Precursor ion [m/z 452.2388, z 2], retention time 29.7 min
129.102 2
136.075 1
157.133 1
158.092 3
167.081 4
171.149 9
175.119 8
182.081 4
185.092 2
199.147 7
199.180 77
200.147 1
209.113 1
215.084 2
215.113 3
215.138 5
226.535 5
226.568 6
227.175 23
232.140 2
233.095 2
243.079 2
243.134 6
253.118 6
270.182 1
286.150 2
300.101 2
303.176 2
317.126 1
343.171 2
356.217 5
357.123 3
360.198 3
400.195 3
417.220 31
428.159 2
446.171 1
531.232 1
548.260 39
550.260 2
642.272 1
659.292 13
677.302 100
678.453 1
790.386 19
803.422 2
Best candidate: IIEMGGAGR (confidence 0.99)
Modified residues: none
Chemical formula: C37H66N12O12S
Error: -1.5 ppm
Protein: DUF3798 domain-containing protein (CBS1_05965, A0ABX5QSL4)
Protein positions: 284-292
Organism: Fervidobacterium changbaicum
Residues whose order the peaks leave open: none
Fragment matches: 158.092 y1-17, 175.119 y1, 199.180 a2, 209.113 y5^2, 215.113 y2-17, 215.138 internal IE-28, 227.175 b2, 232.140 y2, 243.134 internal IE, 286.150 y3-17, 303.176 y3, 317.126 internal MGGA, 343.171 y4-17, 356.217 b3, 360.198 y4, 400.195 y5-17, 417.220 y5, 531.232 y6-17, 548.260 y6, 659.292 y7-18, 677.302 y7, 790.386 y8

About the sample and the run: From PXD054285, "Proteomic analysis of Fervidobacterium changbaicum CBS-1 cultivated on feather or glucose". The biological material was derived from Fervidobacterium changbaicum. Comparative shotgun proteomics of the thermophilic bacterium Fervidobacterium changbaicum CBS-1 grown anaerobically on chicken feather or glucose as sole carbon source. Cellular proteome and exoproteome were analysed to find enzymes involved in feather keratin degradation. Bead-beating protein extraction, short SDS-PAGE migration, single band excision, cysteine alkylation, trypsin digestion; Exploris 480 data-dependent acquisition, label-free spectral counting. Conditions of this sample: strain: CBS-1; genome: CP026721. Digestion: trypsin. The mass spectrometer was Orbitrap Exploris 480.